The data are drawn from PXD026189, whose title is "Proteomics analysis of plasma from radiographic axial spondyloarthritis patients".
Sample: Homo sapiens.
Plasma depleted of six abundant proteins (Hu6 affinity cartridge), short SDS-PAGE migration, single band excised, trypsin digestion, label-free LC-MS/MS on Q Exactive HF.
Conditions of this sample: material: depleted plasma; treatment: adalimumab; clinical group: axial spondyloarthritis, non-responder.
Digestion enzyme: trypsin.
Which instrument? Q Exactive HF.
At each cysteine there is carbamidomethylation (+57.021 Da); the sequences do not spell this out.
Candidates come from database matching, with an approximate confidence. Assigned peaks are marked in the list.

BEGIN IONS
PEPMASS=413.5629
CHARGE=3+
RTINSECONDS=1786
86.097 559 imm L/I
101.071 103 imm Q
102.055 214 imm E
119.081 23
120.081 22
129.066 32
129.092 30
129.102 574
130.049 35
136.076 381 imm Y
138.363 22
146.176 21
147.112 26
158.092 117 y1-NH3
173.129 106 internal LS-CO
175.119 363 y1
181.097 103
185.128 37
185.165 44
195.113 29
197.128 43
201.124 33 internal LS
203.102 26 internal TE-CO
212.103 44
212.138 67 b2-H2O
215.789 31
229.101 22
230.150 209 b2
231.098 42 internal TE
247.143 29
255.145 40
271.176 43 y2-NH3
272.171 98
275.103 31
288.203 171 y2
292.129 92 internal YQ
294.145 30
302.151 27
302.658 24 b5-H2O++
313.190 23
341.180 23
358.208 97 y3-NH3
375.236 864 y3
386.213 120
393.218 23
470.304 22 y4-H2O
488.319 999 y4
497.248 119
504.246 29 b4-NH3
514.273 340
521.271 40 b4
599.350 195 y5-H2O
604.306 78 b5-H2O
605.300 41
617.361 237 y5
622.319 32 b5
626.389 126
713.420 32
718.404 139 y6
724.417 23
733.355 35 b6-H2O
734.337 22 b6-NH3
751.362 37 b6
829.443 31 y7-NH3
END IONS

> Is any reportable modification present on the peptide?
No reportable modification.

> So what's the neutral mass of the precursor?
The calculation (m/z − 1.00728) × 3 returns 1237.667 Da.

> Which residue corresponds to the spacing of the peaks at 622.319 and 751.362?
The step is 129.043; glutamate (E) has residue mass 129.043 and matches it.

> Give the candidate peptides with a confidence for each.
TKYQTELSLR
Assignment confidence: 0.95
Could also be: nothing close

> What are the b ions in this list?
b2, b4, b5 and b6.

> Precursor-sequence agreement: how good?
Calculation gives m/z 413.5628, hence an error of +0.2 ppm.

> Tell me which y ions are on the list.
y1, y2, y3, y4, y5 and y6.

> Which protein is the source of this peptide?
Keratin, type I cuticular Ha1 (KRT31, Q15323), residues 143 to 152.